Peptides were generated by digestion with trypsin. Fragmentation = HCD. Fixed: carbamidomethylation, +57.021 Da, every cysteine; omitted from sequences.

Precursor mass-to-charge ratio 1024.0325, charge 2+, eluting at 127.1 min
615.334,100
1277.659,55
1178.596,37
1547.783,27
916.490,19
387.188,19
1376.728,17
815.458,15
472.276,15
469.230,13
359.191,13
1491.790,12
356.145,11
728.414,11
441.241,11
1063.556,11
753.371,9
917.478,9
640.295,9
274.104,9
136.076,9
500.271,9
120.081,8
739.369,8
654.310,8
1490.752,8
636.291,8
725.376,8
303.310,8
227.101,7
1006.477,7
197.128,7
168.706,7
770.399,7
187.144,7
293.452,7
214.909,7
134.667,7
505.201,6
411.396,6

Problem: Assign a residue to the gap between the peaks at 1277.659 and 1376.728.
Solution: Delta = 99.069; match: valine (V) (residue mass 99.068).

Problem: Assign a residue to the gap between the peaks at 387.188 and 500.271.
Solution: Gap of 113.083 observed, consistent with residue mass 113.084 for leucine or isoleucine (L/I).

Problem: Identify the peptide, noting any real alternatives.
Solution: ITDGLGNVVDFTSLPEELK
Match confidence: 99%

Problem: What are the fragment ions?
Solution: 615.334 is y(5), 1277.659 is y(11), 1178.596 is y(10), 1547.783 is y(14), 916.490 is y(8), 387.188 is b(4), 1376.728 is y(12), 815.458 is y(7), 472.276 is a(5), 469.230 is LPEE internal, 359.191 is a(4), 356.145 is PEE internal, 728.414 is y(6), 1063.556 is y(9), 753.371 is b(8)-NH3, 274.104 is TDG internal, 500.271 is b(5), 120.081 is Imm-F, 654.310 is b(7)-NH3, 1490.752 is y(13), 227.101 is PE internal, 197.128 is b(2)-H2O, 770.399 is b(8), 187.144 is a(2)